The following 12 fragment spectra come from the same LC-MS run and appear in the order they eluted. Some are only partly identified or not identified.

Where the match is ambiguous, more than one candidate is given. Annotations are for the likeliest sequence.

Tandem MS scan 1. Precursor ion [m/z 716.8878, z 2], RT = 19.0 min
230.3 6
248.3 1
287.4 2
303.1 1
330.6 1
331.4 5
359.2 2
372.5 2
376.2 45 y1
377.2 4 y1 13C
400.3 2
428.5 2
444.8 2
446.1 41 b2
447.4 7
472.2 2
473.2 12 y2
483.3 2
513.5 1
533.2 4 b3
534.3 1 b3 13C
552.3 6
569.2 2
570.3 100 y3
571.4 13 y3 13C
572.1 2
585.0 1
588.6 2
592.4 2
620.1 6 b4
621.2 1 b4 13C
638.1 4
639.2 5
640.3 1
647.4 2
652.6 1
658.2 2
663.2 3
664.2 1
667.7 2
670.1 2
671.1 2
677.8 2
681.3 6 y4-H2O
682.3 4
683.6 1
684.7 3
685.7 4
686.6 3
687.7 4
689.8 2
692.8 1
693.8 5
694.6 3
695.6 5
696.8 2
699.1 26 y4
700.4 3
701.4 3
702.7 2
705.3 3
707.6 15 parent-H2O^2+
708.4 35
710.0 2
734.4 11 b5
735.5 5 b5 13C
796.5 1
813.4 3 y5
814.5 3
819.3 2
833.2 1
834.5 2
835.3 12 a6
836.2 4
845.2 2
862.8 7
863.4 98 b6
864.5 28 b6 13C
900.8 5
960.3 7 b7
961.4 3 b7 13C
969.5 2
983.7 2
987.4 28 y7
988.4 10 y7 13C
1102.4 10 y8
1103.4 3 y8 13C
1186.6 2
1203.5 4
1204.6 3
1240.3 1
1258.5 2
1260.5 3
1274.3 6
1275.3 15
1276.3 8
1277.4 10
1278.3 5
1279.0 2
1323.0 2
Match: [+229.1629]-TDSSNEPPK[+229.1629] (confidence 0.99)

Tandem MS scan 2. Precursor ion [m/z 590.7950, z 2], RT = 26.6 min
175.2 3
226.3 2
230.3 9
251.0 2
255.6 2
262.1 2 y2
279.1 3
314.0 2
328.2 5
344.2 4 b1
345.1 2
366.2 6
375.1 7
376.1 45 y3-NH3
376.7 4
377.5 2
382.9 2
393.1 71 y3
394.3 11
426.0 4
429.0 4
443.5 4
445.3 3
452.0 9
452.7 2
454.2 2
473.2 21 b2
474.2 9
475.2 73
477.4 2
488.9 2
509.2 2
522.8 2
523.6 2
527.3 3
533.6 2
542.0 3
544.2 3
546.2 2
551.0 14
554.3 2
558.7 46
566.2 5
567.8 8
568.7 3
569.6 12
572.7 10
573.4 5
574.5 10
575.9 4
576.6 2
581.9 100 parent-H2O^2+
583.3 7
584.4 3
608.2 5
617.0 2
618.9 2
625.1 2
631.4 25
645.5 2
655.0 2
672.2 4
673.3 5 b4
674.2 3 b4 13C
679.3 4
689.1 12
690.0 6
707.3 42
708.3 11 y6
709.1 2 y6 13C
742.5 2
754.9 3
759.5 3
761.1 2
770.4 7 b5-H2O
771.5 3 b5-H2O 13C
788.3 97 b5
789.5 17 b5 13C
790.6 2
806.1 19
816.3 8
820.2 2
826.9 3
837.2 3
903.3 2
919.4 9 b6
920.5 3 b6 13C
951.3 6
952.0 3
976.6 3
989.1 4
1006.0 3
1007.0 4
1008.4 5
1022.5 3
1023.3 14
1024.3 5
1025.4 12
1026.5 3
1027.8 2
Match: [+229.1629]-NELSDMSR (confidence 0.95)

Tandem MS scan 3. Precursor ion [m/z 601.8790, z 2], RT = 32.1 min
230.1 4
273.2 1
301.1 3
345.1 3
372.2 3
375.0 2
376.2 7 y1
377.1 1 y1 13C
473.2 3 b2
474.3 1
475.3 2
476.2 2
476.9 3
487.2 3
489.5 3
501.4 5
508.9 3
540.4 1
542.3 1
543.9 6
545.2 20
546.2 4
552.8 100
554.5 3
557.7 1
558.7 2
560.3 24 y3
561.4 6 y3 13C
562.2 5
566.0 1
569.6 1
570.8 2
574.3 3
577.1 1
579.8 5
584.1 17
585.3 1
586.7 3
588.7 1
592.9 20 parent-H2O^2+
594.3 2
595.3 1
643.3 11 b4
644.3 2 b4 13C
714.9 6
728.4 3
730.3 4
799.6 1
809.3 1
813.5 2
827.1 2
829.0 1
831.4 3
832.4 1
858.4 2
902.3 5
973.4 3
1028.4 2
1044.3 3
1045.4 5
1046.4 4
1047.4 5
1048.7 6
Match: [+229.1629]-ENGLALK[+229.1629] (confidence 0.30); alternatively [+229.1629]-DQVAAIK[+229.1629] (confidence 0.20); alternatively [+229.1629]-QDLGALK[+229.1629] (confidence 0.10)

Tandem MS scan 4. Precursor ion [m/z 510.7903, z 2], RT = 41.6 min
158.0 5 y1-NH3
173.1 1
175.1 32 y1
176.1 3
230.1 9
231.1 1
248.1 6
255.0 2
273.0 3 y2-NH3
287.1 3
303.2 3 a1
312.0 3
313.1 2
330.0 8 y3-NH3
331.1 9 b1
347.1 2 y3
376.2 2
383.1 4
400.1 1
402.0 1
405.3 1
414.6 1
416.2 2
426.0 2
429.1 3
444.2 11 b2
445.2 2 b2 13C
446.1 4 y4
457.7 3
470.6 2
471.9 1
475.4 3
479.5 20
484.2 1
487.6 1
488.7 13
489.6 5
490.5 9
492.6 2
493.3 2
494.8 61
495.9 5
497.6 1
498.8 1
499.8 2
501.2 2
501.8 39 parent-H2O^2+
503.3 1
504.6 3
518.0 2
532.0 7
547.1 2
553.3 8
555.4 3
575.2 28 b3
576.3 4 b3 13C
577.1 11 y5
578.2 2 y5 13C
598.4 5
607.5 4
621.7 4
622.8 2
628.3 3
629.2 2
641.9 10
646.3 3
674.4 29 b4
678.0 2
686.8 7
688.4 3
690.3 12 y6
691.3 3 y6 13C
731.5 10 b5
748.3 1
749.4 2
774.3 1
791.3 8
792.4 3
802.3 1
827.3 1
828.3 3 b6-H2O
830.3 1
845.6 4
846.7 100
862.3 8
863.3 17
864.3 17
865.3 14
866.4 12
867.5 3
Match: [+229.1629]-TLMVGDR (confidence 0.99)

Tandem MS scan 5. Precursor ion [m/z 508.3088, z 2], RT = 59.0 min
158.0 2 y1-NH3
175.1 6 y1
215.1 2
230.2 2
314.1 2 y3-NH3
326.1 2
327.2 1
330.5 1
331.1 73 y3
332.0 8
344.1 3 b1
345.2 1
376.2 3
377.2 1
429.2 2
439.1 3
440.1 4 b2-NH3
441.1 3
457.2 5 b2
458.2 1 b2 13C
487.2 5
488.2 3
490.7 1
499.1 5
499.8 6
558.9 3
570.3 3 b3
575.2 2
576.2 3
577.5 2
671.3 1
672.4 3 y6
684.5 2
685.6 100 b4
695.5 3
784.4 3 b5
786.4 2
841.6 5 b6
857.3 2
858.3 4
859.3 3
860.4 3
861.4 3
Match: [+229.1629]-NIIDVGR (confidence 0.99)

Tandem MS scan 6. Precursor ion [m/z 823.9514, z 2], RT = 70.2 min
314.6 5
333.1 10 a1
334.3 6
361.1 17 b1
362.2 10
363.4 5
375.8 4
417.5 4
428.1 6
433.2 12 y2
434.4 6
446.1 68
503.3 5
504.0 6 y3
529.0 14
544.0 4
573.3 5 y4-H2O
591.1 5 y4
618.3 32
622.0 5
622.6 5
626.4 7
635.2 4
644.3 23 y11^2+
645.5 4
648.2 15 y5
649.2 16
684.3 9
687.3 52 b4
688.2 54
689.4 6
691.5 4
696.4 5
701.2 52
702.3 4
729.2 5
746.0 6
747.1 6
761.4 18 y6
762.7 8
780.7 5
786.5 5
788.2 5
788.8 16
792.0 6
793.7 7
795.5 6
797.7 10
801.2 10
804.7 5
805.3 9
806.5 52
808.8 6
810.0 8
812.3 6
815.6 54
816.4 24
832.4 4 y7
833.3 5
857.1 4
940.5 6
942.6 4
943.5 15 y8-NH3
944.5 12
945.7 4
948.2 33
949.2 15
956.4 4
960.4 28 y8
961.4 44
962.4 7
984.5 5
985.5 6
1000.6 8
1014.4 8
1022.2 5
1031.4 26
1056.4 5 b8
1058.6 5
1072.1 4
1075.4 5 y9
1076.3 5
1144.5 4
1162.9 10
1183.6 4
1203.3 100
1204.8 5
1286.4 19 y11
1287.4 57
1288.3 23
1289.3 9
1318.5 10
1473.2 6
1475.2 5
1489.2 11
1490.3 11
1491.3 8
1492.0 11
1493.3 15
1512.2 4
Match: [+229.1629]-MPNDQALGSAGK[+229.1629] (confidence 0.99)

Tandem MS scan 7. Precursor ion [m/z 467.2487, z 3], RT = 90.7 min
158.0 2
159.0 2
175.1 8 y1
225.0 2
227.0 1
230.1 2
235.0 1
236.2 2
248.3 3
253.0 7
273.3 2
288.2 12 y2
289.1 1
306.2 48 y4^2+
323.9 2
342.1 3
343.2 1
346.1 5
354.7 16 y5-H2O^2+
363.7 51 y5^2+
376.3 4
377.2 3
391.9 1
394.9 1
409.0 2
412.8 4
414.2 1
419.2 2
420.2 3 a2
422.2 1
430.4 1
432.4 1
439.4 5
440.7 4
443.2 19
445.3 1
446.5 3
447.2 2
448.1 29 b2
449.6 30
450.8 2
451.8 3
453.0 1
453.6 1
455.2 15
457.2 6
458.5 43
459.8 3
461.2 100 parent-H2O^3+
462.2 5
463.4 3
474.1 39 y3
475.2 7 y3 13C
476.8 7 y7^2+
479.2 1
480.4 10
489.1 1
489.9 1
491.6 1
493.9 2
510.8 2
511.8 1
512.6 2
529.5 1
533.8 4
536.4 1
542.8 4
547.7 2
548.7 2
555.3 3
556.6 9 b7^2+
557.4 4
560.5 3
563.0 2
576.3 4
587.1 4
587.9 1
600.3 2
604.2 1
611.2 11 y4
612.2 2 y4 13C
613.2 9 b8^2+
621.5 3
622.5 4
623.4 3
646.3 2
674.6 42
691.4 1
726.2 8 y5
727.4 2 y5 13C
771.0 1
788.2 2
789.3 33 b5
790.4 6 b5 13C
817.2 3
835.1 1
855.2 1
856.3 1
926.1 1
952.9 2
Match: [+229.1629]-FAPEDHWLR (confidence 0.99)

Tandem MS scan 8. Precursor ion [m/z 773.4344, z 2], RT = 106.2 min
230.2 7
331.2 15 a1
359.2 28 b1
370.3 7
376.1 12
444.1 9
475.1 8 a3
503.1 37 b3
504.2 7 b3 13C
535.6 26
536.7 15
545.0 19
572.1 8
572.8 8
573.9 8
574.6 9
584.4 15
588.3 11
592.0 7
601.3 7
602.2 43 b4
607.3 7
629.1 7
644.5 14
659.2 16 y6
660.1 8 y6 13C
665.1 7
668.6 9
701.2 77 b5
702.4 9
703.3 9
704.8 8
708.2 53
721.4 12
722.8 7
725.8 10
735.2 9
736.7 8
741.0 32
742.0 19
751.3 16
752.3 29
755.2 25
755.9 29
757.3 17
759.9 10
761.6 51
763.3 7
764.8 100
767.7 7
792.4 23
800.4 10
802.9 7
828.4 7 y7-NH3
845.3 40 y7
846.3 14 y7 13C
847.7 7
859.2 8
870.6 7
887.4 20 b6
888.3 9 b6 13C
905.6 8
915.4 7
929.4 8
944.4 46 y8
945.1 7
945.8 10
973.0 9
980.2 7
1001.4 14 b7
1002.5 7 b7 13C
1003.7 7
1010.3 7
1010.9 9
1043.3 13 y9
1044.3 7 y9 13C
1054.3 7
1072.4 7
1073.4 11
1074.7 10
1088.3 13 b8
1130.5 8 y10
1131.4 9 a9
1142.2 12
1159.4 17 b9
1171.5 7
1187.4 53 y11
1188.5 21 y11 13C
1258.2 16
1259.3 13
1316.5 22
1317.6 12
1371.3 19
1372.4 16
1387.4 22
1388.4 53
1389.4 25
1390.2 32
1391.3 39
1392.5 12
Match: [+229.1629]-EGSVVWNSAVLR (confidence 0.99)

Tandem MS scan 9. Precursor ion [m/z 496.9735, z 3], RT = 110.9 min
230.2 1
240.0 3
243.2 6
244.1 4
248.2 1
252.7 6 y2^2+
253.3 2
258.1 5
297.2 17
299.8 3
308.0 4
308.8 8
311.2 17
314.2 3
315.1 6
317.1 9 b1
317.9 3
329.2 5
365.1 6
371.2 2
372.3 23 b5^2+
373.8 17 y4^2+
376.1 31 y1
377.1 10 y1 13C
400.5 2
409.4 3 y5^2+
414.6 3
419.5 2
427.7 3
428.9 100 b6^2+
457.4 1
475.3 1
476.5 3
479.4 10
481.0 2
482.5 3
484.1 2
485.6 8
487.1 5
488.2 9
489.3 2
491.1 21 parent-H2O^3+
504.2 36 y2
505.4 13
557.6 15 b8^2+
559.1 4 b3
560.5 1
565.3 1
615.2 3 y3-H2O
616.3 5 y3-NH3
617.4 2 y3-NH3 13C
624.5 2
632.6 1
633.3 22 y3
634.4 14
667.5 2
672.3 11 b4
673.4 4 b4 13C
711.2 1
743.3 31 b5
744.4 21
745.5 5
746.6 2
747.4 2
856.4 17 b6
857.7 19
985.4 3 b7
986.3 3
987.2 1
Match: [+229.1629]-SLEIAIEQK[+229.1629] (confidence 0.99)

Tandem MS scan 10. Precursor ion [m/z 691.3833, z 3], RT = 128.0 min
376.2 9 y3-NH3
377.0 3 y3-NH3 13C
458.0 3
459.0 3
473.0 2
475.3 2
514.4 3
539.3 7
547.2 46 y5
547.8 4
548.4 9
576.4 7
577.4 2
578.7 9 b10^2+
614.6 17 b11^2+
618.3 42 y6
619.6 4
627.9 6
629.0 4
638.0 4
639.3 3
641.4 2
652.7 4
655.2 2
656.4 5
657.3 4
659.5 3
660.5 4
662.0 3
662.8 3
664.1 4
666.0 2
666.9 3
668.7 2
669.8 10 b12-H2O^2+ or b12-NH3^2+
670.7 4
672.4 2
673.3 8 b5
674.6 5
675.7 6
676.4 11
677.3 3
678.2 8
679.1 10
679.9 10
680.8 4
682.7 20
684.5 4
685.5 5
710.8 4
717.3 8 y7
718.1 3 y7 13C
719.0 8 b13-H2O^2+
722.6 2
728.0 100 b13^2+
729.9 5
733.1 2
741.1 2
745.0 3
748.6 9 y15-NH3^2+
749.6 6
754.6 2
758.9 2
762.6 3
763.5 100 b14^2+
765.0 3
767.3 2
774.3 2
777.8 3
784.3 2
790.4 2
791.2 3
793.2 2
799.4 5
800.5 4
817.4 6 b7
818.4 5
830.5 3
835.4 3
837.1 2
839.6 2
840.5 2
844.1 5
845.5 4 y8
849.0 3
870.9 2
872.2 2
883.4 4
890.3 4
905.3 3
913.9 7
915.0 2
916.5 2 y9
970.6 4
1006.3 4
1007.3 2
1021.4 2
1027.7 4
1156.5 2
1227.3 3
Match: [+229.1629]-AASTLGSPLEAQVAPGFAR (confidence 0.99)

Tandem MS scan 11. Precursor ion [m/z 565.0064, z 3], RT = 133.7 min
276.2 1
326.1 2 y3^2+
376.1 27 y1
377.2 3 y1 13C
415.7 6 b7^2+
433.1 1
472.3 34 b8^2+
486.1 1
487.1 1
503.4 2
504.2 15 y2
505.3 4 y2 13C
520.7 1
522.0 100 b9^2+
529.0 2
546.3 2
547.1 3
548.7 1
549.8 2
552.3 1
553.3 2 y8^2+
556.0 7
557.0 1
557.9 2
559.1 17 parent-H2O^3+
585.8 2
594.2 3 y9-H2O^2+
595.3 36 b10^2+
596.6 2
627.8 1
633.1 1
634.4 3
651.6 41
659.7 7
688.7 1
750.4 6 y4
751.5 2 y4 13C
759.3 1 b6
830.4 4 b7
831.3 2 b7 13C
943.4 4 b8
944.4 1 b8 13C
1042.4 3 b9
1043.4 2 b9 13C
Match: [+229.1629]-SGNTVAALVFQK[+229.1629] (confidence 0.99)

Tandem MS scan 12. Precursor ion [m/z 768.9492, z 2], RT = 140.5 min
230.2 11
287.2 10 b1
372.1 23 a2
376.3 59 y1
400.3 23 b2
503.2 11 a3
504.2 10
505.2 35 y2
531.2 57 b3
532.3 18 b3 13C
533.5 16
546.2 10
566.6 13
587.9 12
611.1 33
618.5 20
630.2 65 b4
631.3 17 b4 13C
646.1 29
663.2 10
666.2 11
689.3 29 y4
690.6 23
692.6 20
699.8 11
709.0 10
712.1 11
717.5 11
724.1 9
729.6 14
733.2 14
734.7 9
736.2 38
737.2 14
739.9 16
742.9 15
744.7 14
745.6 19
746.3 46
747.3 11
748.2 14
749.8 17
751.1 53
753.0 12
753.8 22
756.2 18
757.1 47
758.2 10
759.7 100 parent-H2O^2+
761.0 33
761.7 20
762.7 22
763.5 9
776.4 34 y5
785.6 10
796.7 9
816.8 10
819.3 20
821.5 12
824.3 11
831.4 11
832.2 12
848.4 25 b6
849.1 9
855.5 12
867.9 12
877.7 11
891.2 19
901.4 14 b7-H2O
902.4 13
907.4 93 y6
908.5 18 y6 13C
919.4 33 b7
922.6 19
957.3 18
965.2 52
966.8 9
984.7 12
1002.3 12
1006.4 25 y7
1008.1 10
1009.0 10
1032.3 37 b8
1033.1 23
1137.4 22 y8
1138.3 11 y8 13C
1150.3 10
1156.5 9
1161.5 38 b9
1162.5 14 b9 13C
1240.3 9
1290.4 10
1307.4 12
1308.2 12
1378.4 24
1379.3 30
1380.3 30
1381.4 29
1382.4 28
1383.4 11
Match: [+229.1629]-GLMVMSAIEK[+229.1629] (confidence 0.99)

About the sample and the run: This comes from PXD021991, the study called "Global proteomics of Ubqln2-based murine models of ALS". The study's record names Homo sapiens and Mus musculus. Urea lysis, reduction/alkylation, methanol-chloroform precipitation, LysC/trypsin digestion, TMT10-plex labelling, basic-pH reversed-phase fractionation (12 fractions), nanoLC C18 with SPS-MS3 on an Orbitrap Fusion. Proteins were proteolysed with trypsin. Fragmentation: CID. Low-resolution MS/MS; allow 0.5 m/z on fragment masses.